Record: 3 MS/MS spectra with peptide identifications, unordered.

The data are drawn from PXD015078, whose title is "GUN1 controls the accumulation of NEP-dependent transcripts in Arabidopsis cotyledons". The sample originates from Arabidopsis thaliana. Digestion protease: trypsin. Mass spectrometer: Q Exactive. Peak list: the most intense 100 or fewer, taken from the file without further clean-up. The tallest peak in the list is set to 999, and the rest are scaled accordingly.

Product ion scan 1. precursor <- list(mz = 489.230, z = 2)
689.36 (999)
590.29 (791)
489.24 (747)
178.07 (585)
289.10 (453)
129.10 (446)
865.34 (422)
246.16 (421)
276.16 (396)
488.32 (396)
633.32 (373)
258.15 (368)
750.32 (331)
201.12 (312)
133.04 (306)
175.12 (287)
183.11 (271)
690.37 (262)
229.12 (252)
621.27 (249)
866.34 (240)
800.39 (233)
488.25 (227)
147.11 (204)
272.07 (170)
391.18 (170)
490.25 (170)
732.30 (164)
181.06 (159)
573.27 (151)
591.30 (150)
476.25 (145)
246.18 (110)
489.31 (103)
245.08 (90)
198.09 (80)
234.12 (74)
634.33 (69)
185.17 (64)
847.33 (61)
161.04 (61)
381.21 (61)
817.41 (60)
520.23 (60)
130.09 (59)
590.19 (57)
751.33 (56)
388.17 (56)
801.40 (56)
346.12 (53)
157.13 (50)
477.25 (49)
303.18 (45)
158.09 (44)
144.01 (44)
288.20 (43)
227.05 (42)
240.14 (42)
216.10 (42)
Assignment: C(cam)QVNTEAR (prob. 99%)
Explained intensity: 39%; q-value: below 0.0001
Assigned peaks:
175.12 y1
246.16 y2
476.25 y4
590.29 y5
689.36 y6
817.41 y7
289.10 b2
388.17 b3
732.30 b6
158.09 y1-NH3
573.27 y5-NH3
800.39 y7-NH3
272.07 b2-NH3
133.04 a1
198.09 internal NT-H2O
216.10 internal NT
591.30 y5 isotope
690.37 y6 isotope
801.40 y7-NH3 isotope

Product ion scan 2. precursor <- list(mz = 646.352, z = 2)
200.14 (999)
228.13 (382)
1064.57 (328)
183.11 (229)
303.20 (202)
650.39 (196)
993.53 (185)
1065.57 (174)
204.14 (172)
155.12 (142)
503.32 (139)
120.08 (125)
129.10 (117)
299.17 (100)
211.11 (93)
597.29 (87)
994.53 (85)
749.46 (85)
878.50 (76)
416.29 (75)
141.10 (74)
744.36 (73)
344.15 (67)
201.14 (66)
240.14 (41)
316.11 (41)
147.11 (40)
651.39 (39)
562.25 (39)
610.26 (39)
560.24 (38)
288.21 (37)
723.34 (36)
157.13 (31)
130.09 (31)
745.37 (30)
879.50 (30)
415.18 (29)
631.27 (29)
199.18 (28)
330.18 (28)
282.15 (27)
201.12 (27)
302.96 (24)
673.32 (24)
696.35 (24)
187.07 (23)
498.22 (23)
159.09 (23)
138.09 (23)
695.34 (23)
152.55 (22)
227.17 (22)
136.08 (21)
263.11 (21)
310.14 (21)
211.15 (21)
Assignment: NLADEVFSIVGK (prob. 99%)
Explained intensity: 80%; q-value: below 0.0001
Assigned peaks:
147.11 y1
204.14 y2
303.20 y3
416.29 y4
503.32 y5
650.39 y6
749.46 y7
878.50 y8
993.53 y9
1064.57 y10
228.13 b2
299.17 b3
129.10 y1-H2O
130.09 y1-NH3
211.11 b2-NH3
282.15 b3-NH3
200.14 a2
183.11 internal SI-H2O
187.07 internal AD
201.12 internal SI
316.11 internal ADE
344.15 internal DEV
415.18 internal ADEV
120.08 Imm-F
201.14 a2 isotope
651.39 y6 isotope
879.50 y8 isotope
994.53 y9 isotope
1065.57 y10 isotope

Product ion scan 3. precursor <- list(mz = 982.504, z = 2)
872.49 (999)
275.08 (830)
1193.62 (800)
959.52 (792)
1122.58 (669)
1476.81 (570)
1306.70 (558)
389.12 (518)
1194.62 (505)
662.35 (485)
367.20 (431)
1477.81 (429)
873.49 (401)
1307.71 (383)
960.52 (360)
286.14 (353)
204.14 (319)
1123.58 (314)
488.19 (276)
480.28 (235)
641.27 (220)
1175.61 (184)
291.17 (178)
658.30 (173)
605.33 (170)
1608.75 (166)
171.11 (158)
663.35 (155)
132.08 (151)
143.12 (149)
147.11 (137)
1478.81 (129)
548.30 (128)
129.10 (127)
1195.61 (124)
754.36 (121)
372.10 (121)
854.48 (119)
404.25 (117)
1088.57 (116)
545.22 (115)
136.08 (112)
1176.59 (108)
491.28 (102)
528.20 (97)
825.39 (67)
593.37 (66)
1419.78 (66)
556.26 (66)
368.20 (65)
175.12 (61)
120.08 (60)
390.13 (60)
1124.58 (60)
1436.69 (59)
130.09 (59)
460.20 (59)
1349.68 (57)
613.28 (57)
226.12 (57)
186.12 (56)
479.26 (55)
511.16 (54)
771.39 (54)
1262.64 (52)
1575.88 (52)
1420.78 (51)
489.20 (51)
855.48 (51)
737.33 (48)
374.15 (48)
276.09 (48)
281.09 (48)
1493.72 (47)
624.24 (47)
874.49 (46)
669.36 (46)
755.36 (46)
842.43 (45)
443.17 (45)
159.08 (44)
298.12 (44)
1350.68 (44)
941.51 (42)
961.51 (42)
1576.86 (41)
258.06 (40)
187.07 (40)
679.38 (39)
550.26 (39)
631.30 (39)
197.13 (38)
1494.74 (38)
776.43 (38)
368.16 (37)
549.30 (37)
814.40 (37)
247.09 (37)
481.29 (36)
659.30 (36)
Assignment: NC(cam)NVGLLAYSPLGGGSLSGK (prob. 99%)
Explained intensity: 80%; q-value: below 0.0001
Assigned peaks:
147.11 y1
204.14 y2
291.17 y3
404.25 y4
491.28 y5
548.30 y6
605.33 y7
662.35 y8
872.49 y10
959.52 y11
1122.58 y12
1193.62 y13
1306.70 y14
1419.78 y15
1476.81 y16
1575.88 y17
275.08 b2
389.12 b3
488.19 b4
545.22 b5
658.30 b6
771.39 b7
842.43 b8
129.10 y1-H2O
130.09 y1-NH3
186.12 y2-H2O
854.48 y10-H2O
941.51 y11-H2O
1175.61 y13-H2O
1176.59 y13-NH3
258.06 b2-NH3
372.10 b3-NH3
528.20 b5-NH3
641.27 b6-NH3
754.36 b7-NH3
825.39 b8-NH3
247.09 a2
460.20 a4
143.12 internal GL-CO
171.11 internal GL
374.15 internal C(cam)NV
136.08 Imm-Y
276.09 b2 isotope
390.13 b3 isotope
489.20 b4 isotope
659.30 b6 isotope
663.35 y8 isotope
755.36 b7-NH3 isotope
855.48 y10-H2O isotope
873.49 y10 isotope
874.49 y10 2nd isotope
960.52 y11 isotope
1123.58 y12 isotope
1124.58 y12 2nd isotope
1194.62 y13 isotope
1307.71 y14 isotope
1420.78 y15 isotope
1477.81 y16 isotope
1478.81 y16 2nd isotope